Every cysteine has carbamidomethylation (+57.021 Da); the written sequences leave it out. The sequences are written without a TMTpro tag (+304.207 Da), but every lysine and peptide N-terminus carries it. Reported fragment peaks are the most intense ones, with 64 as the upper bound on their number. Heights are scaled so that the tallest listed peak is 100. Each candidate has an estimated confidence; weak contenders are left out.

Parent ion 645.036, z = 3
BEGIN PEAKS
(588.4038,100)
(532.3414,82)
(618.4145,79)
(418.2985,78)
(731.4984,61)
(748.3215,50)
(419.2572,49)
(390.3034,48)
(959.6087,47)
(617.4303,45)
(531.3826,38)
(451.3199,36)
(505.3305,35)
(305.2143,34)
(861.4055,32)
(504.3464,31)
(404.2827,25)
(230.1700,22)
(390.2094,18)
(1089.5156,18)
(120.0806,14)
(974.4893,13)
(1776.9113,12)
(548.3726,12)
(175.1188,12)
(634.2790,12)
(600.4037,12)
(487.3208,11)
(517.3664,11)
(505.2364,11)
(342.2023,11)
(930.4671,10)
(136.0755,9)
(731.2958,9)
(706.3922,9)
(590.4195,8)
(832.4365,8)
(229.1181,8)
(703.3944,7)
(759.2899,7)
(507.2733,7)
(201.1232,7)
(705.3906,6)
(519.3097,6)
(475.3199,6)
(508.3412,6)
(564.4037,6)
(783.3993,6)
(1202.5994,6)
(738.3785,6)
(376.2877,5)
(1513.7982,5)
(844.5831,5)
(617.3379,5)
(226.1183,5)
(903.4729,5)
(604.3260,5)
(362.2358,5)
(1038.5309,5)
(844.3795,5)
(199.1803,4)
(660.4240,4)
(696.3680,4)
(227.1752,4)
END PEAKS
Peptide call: VTILLDLLNEDNTR - 99%
Formula: C78[13C]7H146N20[15N]2O28; Calculated mass: 1932.0852 Da; Explained intensity: 41%; Cleavages seen: 12 of 13; Protein: E3 ubiquitin-protein ligase RNF213 (Rnf213, E9Q555); Location: 3506-3519; Neutral mass: 1932.086 Da
Identified fragments:
175.1188 → y1
305.2143 → tag ion
342.2023 → internal-LLD
376.2877 → a1
390.2094 → y3
404.2827 → b1
487.3208 → b2-H2O
505.2364 → y4
505.3305 → b2
590.4195 → a3
600.4037 → b3-H2O
618.4145 → b3
634.2790 → y5
731.2958 → y6-NH3
731.4984 → b4
748.3215 → y6
844.3795 → y7-NH3
844.5831 → b5
861.4055 → y7
959.6087 → b6
974.4893 → y8
1089.5156 → y9
1202.5994 → y10

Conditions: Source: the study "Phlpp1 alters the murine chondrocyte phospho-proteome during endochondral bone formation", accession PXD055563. This sample is of Mus musculus origin. Conditions of this sample: material: chondrocytes; extract: total protein (unenriched); fraction: 06. The sample was digested using trypsin. Note that the instrument was Orbitrap Fusion Lumos.